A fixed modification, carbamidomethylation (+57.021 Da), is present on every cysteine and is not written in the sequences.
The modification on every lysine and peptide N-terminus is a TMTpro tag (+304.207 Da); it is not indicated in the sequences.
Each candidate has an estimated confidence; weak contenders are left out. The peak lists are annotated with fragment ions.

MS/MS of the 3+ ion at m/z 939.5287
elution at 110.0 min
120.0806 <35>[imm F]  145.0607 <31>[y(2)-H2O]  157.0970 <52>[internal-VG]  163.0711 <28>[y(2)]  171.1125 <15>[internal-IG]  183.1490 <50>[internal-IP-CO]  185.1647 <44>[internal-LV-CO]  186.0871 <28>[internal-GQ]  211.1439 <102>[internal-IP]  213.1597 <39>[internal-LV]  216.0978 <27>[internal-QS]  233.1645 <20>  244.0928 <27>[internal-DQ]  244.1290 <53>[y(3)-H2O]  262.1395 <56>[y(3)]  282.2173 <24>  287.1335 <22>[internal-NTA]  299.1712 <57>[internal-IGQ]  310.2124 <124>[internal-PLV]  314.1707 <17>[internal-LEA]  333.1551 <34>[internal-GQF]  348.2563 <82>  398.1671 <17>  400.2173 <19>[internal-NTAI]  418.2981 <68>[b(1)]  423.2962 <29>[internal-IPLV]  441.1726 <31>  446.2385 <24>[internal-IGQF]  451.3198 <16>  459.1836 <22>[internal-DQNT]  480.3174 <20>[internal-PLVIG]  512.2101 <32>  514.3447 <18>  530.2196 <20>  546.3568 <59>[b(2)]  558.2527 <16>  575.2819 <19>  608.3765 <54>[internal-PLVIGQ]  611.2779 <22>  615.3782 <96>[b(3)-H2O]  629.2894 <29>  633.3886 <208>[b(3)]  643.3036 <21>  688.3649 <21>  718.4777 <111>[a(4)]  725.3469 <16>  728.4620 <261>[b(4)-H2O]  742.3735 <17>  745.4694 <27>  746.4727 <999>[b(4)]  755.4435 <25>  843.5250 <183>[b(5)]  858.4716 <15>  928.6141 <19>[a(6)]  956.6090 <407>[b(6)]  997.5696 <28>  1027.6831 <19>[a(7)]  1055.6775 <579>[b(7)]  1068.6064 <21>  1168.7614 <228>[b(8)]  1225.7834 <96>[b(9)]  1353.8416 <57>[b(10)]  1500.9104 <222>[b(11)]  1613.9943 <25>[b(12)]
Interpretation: IQSIPLVIGQFLEAVDQNTAIVGS [0.99]
Modifications: only the fixed ones | Formula: C121[13C]7H211N29[15N]2O39 | Error: -0.5 ppm | Explained intensity: 90% | Peptide ends: one end was not made by the enzyme

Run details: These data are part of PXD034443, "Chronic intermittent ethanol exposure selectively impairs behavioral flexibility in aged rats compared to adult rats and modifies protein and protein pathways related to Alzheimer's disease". The specimen is from Rattus norvegicus. Protein cleavage by trypsin. MS instrument: Q Exactive HF.